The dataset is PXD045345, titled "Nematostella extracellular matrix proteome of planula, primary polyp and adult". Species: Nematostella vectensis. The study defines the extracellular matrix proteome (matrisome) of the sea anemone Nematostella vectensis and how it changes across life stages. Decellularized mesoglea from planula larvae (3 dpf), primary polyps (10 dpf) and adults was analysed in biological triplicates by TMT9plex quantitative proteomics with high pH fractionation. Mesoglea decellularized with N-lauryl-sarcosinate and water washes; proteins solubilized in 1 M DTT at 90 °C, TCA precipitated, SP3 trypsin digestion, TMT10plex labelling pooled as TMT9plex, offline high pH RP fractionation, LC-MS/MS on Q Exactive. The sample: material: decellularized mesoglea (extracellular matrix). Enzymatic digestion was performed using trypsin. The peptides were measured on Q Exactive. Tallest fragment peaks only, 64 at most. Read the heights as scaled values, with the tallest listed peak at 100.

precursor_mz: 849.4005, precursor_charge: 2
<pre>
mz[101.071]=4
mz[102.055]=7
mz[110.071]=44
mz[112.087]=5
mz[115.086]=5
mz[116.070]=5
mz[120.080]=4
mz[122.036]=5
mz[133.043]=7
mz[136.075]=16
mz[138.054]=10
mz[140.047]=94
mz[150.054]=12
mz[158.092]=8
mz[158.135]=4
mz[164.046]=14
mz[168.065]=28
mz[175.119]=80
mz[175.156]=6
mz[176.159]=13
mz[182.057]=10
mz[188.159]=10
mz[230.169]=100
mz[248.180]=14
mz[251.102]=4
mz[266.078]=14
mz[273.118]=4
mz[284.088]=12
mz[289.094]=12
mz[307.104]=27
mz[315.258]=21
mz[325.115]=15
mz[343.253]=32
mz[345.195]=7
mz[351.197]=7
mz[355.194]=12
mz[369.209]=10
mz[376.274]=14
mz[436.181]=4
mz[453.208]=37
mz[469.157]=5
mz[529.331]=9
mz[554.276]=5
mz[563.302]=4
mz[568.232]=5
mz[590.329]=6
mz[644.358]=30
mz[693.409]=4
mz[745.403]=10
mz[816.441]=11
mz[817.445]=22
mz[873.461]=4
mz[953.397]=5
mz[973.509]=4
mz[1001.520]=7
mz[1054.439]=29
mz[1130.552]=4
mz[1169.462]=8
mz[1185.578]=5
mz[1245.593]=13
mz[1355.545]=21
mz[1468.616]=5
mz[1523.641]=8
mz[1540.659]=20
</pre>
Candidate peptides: {"(tmt)-LWDTAGQEDYDR": "99%"}
Modified residues: a TMT 6/10/11-plex tag on the N-terminus | Chemical formula: C71[13C]4H109N18[15N]O26 | Monoisotopic mass: 1696.7896 Da | Error: -1.8 ppm | Peptide ends: one end was not made by the enzyme | Residues the ladder does not order: Y10-D11
Labelled peaks: Q immonium (101.071), E immonium (102.055), R-NH3 immonium (112.087), Y immonium (136.075), y(1)-NH3 (158.092), y(1) (175.119), tag ion (230.169), y(2)-NH3 (273.118), a(1) (315.258), b(1) (343.253), y(3)-NH3 (436.181), y(3) (453.208), b(2) (529.331), y(4) (568.232), b(3) (644.358), b(4) (745.403), b(5) (816.441), b(6) (873.461), y(8) (953.397), b(7) (1001.520), y(9) (1054.439), b(8) (1130.552), y(10) (1169.462), b(9) (1245.593), y(11) (1355.545)